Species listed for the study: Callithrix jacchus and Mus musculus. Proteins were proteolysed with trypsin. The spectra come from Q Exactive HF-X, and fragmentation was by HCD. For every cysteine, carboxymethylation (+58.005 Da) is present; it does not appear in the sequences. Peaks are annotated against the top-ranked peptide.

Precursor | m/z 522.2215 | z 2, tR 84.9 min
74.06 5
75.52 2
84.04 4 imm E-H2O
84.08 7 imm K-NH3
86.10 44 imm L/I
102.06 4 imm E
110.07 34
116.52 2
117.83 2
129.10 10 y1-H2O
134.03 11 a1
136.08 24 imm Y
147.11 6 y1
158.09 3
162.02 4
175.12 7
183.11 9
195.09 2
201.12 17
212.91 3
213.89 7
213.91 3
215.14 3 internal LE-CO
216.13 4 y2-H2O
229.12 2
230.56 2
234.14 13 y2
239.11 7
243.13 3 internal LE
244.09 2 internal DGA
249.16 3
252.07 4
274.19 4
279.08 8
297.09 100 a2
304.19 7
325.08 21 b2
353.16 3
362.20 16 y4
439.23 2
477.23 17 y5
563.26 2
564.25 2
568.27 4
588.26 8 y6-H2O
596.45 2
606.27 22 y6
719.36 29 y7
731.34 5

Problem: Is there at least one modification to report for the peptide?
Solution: No, nothing to report.

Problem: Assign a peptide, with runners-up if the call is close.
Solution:
- CYLEDGASK - confident, 99%

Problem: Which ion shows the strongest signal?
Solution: m/z 297.09 is a2: the first 2 residues (CY), charge 1+, minus CO.

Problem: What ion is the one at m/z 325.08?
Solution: Assignment for m/z 325.08: b2, i.e. the first 2 residues (CY), charge 1+.

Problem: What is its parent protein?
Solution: Neuronal growth regulator 1 (Negr1, Q80Z24, Mus musculus), residues 54 to 62; the same sequence is also encoded elsewhere (other genes: 1).

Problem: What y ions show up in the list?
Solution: y1, y2, y4, y5, y6 and y7.